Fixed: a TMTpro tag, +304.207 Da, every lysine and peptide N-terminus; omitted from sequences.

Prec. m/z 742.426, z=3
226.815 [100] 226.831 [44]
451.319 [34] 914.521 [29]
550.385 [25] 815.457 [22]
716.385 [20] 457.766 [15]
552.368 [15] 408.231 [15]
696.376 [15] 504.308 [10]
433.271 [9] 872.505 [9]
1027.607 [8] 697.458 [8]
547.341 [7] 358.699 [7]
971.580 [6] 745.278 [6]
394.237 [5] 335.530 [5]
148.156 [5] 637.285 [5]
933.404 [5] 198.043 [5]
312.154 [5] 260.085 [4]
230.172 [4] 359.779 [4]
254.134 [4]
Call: QAPDVVLLDGESFVK, 99%
Modifications: only the fixed ones
Molecular formula: C89[13C]14H167N19[15N]4O30
Intensity explained: 37%
Organism: Bdellovibrio bacteriovorus
Precursor neutral mass: 2224.256 Da
Stretches of unproven order: P3-D4, L8-S12
Explained peaks:
ion	m/z
y1	451.32
b6	914.52
y2	550.39
b5	815.46
b4	716.39
b2	504.31
b1	433.27
b7	1027.61
y3	697.46
internal PDV	312.15

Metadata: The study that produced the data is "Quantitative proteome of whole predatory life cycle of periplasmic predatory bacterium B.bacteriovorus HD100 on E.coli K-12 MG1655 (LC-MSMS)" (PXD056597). The sample was taken from Bdellovibrio bacteriovorus HD100. Experimental condition: strain: HD100 and K-12 MG1655; material: cell pellet; genotype: wild type; medium: Ca/HEPES buffer. Protease used: trypsin. What were the spectra measured on? Orbitrap Fusion Lumos.